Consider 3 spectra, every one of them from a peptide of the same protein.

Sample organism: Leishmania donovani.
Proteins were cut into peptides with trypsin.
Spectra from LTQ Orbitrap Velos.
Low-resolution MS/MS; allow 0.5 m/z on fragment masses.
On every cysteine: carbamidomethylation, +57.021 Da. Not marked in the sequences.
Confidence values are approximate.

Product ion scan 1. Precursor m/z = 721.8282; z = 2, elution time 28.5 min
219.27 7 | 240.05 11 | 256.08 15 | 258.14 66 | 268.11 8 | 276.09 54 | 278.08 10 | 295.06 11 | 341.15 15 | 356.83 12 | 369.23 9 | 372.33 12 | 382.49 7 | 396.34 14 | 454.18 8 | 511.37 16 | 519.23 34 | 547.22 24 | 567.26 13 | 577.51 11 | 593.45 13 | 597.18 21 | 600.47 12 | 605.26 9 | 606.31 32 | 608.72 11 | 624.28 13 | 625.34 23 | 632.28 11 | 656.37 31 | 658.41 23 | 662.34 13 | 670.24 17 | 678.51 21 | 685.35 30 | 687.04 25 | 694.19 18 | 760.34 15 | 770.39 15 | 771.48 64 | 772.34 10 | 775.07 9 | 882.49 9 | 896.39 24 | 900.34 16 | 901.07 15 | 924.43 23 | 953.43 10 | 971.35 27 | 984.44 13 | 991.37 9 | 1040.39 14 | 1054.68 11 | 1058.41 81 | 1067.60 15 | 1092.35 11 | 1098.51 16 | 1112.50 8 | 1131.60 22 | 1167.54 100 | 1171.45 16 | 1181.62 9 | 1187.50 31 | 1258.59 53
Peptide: ALAESAEDHGADEK
Estimated confidence: very strong
Ion assignments: y2 (276.09), y5 (519.23), y6 (656.37), y7 (771.48), y8 (900.34), y9 (971.35), y10 (1058.41), y11 (1187.50), y12 (1258.59), b3 (256.08), b9 (924.43), b12 (1167.54), y2-H2O (258.14), y10-H2O (1040.39), b5-H2O (454.18), y9-H2O or a10 (953.43), y7+i (772.34)

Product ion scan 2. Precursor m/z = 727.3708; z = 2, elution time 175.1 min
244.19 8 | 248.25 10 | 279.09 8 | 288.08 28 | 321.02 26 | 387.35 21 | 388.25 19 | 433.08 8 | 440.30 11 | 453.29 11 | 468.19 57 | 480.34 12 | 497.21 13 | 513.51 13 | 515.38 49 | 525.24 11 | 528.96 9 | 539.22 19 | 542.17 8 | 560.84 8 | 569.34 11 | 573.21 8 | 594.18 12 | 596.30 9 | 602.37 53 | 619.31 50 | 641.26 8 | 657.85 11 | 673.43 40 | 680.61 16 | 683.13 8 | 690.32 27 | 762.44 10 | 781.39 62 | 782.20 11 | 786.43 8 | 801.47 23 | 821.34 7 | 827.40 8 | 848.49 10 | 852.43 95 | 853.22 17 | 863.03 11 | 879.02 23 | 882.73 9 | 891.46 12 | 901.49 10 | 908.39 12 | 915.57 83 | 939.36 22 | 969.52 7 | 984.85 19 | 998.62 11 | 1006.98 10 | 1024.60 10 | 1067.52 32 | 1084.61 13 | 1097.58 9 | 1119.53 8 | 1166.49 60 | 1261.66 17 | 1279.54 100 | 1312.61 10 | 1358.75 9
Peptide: [Acetyl]-MFFANQASQVLR
Estimated confidence: very strong
Ion assignments: y2 (288.08), y3 (387.35), y4 (515.38), y5 (602.37), y6 (673.43), y7 (801.47), y8 (915.57), y11²⁺ (641.26), b2 (321.02), b3 (468.19), b4 (539.22), b6 (781.39), b7 (852.43), b8 (939.36), b9 (1067.52), b10 (1166.49), b11 (1279.54), y9-NH3 (969.52), b11-H2O (1261.66), a3 (440.30), b6+i (782.20)

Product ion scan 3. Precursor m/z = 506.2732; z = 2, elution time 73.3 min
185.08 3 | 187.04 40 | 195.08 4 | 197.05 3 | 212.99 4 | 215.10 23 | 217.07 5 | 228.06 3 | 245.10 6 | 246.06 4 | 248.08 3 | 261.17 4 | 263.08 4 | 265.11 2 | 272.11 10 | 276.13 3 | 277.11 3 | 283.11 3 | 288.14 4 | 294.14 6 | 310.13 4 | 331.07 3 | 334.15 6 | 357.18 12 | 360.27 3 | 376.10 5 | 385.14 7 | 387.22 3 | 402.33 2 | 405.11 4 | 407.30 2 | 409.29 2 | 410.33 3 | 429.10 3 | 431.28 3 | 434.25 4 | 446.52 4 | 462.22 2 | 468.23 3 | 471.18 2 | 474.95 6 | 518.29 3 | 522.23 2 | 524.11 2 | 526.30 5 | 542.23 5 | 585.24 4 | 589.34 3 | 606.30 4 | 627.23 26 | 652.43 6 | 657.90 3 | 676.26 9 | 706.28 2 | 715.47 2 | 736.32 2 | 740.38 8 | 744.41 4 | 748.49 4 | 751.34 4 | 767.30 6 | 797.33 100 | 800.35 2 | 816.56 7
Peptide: TLGITESYK
Estimated confidence: very strong
Ion assignments: y2 (310.13), y4 (526.30), y5 (627.23), y6 (740.38), y7 (797.33), b2 (215.10), b3 (272.11), b4 (385.14), b2-H2O (197.05), b5-H2O (468.23), a2 (187.04), a4 (357.18)

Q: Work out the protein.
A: CCT-beta (CGC20_32745, A0A3S7X0N9).

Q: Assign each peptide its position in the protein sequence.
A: MFFANQASQVLR (1-12), ALAESAEDHGADEK (139-152), TLGITESYK (489-497).

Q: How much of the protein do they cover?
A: 35 of 529 residues, which is 7%.